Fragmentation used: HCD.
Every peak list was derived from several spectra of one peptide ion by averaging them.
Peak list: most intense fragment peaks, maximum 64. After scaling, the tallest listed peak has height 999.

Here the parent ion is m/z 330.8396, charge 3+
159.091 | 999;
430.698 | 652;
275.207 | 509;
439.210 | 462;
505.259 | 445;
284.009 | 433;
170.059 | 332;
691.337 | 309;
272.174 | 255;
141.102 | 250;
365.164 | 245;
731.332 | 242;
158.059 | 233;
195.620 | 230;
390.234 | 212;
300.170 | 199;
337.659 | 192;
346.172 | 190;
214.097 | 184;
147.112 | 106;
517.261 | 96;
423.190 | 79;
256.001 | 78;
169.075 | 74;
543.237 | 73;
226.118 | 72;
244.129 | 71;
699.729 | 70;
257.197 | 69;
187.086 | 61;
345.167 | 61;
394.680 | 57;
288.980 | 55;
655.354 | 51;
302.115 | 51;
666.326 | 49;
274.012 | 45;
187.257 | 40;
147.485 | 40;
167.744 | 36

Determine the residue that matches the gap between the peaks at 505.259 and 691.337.
The residue matching the gap of 186.078 is tryptophan (W), residue mass 186.079.

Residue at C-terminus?
It is lysine (K).

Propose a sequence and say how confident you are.
IWWDDKK, 0.99

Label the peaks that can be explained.
immonium W = 159.091 | y6-NH3++ = 430.698 | y2 = 275.207 | y6++ = 439.210 | y4 = 505.259 | y5 = 691.337 | a2 = 272.174 | y3++ = 195.620 | y3 = 390.234 | b2 = 300.170 | y5-NH3++ = 337.659 | y5++ = 346.172 | y1 = 147.112 | y4-H2O++ = 244.129 | y2-H2O = 257.197 | int(WD) = 302.115

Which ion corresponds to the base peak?
The signal at m/z 159.091 corresponds to immonium W, namely the immonium ion of tryptophan.

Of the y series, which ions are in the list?
y1, y2, y3, y4, y5 and y6.

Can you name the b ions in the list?
b2.